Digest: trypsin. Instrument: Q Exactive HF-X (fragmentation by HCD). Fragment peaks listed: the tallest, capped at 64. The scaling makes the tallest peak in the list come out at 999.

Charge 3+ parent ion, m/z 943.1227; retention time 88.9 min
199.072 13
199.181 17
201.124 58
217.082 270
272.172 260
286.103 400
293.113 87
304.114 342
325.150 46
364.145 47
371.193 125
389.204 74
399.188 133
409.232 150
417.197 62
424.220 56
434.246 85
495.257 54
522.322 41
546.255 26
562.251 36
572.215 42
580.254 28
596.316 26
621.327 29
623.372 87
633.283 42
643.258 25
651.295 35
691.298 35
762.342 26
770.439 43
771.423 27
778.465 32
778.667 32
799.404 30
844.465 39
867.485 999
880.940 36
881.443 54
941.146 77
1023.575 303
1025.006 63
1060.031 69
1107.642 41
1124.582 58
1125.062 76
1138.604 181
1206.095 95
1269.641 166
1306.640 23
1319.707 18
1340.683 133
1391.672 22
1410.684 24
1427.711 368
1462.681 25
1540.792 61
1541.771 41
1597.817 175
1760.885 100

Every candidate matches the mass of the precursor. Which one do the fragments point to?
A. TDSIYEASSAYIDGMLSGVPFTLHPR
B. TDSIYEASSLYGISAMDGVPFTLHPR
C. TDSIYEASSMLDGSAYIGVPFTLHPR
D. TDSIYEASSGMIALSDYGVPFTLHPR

TDSIYEASSLYGISAMDGVPFTLHPR (B).

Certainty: 99%
Labelled peaks: y(2) +PR (272.172), y(3) +H (409.232), y(4) +L (522.322), y(5) +T (623.372), y(6) +F (770.439), y(7) +P (867.485), y(7)^2 (434.246), y(9) +GV (1023.575), y(10) +D (1138.604), y(11) +M (1269.641), y(12) +A (1340.683), y(13) +S (1427.711), y(14) +I (1540.792), y(15) +G (1597.817), y(15)^2 (799.404), y(16) +Y (1760.885), y(16)^2 (880.940), y(20)^2 (1060.031), y(22)^2 +YE (1206.095), b(2) +TD (217.082), b(3) +S (304.114), b(4) +I (417.197), b(5) +Y (580.254), y(13)-NH3 (1410.684), b(2)-H2O (199.072), b(3)-H2O (286.103), b(4)-H2O (399.188), b(5)-H2O (562.251), b(6)-H2O (691.298), b(7)-H2O (762.342), a(4) (389.204), internal SI (201.124), internal YE (293.113), internal PFTLH (596.316), y(16)^2+i (881.443)